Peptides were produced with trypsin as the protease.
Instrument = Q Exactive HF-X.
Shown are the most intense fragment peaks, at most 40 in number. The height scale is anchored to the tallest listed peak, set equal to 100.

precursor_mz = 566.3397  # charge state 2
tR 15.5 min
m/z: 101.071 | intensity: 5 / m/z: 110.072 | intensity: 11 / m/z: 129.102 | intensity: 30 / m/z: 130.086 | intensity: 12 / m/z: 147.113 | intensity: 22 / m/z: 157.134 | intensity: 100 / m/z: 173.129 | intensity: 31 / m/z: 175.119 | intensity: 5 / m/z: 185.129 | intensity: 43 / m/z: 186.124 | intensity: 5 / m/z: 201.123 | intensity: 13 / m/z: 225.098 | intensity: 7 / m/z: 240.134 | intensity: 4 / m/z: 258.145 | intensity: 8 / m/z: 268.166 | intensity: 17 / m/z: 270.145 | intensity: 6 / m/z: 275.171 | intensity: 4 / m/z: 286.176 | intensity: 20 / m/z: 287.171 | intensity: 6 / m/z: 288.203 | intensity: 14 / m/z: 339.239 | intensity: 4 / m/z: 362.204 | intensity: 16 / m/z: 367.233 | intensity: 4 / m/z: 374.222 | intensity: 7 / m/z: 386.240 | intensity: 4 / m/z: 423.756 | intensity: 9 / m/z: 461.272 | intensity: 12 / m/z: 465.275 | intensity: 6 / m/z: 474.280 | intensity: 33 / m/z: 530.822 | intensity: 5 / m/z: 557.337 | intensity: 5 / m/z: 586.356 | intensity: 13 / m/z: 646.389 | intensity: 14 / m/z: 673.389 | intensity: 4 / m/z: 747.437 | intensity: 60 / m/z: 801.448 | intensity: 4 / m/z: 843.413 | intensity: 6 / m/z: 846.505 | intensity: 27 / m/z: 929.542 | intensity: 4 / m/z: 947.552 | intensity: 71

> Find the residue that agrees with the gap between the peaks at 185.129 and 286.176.
That is a gap of 101.047, so it matches threonine (T) (residue mass 101.048).

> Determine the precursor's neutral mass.
The m/z less the proton mass (1.00728), all multiplied by 2, is 1130.665 Da.

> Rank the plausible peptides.
* AITVTK[Carbamidomethyl]VSQK (0.90)

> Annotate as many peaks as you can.
| m/z | ion |
|---|---|
| 157.134 | a2 |
| 947.552 | y8 |
| 747.437 | y6 |
| 185.129 | b2 |
| 474.280 | y8²⁺ |
| 173.129 | internal TV-CO |
| 129.102 | y1-H2O |
| 846.505 | y7 |
| 147.113 | y1 |
| 286.176 | b3 |
| 268.166 | b3-H2O |
| 362.204 | y3 |
| 646.389 | y5 |
| 201.123 | internal TV |
| 130.086 | y1-NH3 |
| 461.272 | y4 |
| 423.756 | y7²⁺ |
| 258.145 | y2-NH3 |
| 374.222 | y6²⁺ |
| 465.275 | y8-H2O²⁺ |
| 287.171 | internal TK[Carbamidomethyl] |
| 530.822 | y9²⁺ |
| 557.337 | parent-H2O²⁺ |
| 101.071 | Imm-Q |
| 367.233 | b4-H2O |
| 386.240 | internal VTK[Carbamidomethyl] |
| 275.171 | y2 |
| 929.542 | y8-H2O |

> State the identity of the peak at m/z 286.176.
That's b3 at m/z 286.176, in other words the first 3 residues (AIT), charge 1+.

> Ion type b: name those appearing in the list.
b2 and b3.

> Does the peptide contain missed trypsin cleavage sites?
No site was missed.

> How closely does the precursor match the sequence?
The calculated m/z is 566.3402, so the error is -1.0 ppm.